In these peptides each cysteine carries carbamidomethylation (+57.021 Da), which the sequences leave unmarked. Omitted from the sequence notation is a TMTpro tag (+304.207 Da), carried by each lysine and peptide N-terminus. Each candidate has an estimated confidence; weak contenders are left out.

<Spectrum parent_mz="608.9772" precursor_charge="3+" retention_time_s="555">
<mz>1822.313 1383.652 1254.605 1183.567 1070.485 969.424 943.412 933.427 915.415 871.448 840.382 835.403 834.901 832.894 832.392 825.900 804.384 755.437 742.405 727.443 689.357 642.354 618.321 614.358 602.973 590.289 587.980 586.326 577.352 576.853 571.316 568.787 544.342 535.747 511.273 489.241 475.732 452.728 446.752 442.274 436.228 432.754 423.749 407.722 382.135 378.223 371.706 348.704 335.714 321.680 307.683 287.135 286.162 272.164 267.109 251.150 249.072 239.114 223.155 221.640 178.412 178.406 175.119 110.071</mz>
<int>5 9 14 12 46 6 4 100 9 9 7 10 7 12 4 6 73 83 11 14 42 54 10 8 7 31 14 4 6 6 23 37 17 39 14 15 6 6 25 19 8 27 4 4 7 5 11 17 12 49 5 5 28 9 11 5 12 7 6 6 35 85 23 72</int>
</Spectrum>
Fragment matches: 175.119: y1 +R, 489.241: y4 +GQE, 590.289: y5 +T, 689.357: y6 +V, 804.384: y7 +D, 933.427: y8 +E, 1070.485: y9 +H, 535.747: y9++, 1183.567: y10 +L, 1254.605: y11 +A, 1383.652: y12 +E, 442.274: b1 +H, 221.640: b1++, 571.316: b2 +E, 286.162: b2++, 642.354: b3 +A, 321.680: b3++, 755.437: b4 +L, 378.223: b4++, 446.752: b5++ +H, 511.273: b6++ +E, 568.787: b7++ +D, 618.321: b8++ +V, 825.900: b12++, 287.135: y2-NH3, 915.415: y8-H2O, 614.358: a3, 727.443: a4, 602.973: p-H2O+++, 223.155: internal LH-CO, 239.114: internal HE-CO, 251.150: internal LH, 267.109: internal HE, 382.135: internal HED, 110.071: H immonium
Proposed peptides:
- HEALHEDVTGQER: 0.99
Modified residues: only the fixed ones; Chemical formula: C70[13C]7H122N22[15N]2O27; Calculated monoisotopic mass: 1823.9087 Da; Precursor error: +0.6 ppm; Share of listed intensity explained: 71%; Backbone bonds with an ion: 10 of 12; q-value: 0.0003; Protein match: G patch domain-containing protein 3 (GPATCH3, Q96I76); Position in protein: 303-315; Species: Homo sapiens

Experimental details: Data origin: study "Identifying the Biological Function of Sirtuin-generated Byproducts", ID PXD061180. Derived from Homo sapiens. Experimental condition: strain: HCT116; material: cell lysate; extract: soluble fraction after 48-58 °C heat gradient; multiplexed treatments: water control, O-acetyl-ADP-ribose, ADP-ribose, nicotinamide, NAD, AMP (1 mM each). The peptides come from proteins digested with trypsin. Which instrument and fragmentation? Orbitrap Fusion Lumos and HCD.